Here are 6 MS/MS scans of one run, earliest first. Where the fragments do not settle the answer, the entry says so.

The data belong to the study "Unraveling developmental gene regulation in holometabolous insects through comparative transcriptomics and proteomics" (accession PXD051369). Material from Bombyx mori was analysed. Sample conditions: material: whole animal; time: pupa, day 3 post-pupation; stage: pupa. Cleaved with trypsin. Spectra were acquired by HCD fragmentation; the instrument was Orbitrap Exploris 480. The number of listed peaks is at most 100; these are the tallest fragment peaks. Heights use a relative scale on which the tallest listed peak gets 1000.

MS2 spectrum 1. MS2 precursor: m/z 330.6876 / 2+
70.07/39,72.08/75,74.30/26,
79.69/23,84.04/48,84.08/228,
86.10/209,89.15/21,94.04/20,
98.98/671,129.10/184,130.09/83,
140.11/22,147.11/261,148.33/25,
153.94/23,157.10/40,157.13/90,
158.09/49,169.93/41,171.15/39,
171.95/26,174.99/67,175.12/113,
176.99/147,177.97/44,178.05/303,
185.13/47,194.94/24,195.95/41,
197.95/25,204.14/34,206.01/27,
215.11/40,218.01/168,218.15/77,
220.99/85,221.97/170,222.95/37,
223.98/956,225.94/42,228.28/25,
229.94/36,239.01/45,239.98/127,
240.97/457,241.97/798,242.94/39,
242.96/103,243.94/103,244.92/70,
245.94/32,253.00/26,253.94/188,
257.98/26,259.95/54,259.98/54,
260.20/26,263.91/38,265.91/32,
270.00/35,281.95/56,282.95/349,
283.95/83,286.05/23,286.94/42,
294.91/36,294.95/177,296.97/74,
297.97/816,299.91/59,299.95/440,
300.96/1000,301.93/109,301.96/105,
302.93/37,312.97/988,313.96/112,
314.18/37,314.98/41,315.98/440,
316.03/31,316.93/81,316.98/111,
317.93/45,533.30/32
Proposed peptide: not identified

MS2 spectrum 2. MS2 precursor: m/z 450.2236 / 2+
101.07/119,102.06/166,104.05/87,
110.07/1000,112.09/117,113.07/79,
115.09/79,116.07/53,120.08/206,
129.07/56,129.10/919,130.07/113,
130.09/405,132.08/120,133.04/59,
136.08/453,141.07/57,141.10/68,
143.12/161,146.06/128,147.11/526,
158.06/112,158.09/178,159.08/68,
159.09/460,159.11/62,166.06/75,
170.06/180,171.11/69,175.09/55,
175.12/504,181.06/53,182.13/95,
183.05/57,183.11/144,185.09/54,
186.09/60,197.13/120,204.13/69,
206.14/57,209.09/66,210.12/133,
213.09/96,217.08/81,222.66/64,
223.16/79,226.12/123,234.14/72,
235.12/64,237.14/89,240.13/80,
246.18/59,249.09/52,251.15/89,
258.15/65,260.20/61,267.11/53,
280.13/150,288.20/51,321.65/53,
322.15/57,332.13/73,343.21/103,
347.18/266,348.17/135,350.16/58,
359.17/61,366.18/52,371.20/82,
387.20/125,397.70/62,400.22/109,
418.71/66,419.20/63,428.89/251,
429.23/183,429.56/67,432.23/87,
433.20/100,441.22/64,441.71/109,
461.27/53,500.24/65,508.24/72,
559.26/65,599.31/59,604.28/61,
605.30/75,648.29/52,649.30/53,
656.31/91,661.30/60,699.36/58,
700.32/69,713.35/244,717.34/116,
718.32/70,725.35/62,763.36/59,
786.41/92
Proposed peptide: WNDLHSK
P(correct): 75%
Competing matches: another sequence or form (25%)
Assigned peaks:
* 147.11 = y1
* 234.14 = y2
* 371.20 = y3
* 599.31 = y5
* 713.35 = y6
* 129.10 = y1-H2O
* 130.09 = y1-NH3
* 648.29 = b5-H2O
* 441.22 = prec-H2O²⁺
* 441.71 = prec-NH3²⁺
* 366.18 = internal DLH
* 110.07 = immonium H
* 159.09 = immonium W

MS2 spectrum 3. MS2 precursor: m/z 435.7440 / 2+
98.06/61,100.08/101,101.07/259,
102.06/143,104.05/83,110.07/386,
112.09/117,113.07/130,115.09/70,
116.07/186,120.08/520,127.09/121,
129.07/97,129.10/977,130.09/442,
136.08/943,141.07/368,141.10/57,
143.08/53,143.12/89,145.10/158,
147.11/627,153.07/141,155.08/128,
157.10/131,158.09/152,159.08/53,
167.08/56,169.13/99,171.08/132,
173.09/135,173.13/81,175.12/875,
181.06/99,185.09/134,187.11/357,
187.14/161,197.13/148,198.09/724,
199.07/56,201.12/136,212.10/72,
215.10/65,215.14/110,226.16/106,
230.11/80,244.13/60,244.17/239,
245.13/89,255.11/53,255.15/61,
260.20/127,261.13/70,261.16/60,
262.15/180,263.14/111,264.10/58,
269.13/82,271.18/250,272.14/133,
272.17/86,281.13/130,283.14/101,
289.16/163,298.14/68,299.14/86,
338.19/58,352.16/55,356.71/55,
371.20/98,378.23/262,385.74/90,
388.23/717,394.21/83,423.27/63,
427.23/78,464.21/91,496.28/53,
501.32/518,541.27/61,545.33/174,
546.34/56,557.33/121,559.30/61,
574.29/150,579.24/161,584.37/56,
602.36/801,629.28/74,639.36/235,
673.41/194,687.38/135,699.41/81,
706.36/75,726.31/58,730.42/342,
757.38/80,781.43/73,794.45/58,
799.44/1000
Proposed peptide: unidentified

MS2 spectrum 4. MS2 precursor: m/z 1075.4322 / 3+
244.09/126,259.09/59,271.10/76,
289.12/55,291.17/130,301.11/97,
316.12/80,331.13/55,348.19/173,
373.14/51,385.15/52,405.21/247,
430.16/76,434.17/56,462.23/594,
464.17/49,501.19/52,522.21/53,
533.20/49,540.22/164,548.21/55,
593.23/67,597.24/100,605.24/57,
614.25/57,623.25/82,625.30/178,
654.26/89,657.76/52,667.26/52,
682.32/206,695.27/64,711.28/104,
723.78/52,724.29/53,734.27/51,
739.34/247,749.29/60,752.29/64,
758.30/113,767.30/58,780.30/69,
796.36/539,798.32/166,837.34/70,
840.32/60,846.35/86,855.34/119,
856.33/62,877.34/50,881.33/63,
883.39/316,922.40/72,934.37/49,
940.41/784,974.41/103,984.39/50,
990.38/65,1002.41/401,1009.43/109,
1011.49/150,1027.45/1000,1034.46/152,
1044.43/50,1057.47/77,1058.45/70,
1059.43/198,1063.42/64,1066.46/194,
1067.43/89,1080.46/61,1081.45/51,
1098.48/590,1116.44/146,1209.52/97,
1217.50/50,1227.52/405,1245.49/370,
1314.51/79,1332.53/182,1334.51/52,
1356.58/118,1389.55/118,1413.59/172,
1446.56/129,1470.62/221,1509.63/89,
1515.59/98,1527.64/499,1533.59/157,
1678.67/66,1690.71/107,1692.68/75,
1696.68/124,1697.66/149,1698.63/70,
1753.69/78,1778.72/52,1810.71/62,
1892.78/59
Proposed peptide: not identified

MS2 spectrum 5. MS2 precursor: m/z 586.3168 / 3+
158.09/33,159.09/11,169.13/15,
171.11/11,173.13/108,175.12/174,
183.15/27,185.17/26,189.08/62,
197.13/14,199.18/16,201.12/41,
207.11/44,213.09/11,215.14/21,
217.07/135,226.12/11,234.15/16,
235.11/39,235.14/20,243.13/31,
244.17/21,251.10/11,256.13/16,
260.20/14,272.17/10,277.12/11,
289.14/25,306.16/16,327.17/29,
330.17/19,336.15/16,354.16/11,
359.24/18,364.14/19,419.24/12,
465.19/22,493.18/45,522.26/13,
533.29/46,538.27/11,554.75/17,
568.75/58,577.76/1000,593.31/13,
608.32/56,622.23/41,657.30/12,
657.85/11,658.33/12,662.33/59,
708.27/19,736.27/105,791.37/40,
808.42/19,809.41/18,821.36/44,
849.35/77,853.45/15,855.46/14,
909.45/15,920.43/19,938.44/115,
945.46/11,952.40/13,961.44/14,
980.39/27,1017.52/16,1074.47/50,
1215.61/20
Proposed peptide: SLELVPTDEEKIQQK
P(correct): 55%
Competing matches: another sequence or form (45%)
Assigned peaks:
* 1017.52 = y8
* 1215.61 = y10
* 608.32 = y10²⁺
* 657.85 = y11²⁺
* 201.12 = b2
* 330.17 = b3
* 855.46 = b8
* 173.13 = a2

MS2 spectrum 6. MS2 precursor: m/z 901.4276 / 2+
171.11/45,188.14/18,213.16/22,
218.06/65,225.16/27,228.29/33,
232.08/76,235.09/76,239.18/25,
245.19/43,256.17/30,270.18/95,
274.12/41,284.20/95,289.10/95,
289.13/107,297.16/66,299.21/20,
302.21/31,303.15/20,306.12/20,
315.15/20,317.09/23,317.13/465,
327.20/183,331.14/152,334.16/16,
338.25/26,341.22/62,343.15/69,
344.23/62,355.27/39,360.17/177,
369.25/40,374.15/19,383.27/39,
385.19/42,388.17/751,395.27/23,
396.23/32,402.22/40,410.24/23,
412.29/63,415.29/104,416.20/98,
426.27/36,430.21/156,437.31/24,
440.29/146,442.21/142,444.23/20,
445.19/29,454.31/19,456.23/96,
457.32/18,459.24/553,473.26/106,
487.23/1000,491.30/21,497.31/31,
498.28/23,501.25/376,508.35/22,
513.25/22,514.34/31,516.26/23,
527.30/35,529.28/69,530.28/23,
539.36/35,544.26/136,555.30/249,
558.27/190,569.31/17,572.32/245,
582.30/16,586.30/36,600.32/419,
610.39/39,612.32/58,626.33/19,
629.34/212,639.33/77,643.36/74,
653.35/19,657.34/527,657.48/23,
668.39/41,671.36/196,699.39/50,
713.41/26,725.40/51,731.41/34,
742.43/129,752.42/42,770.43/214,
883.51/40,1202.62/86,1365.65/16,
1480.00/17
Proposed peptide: none found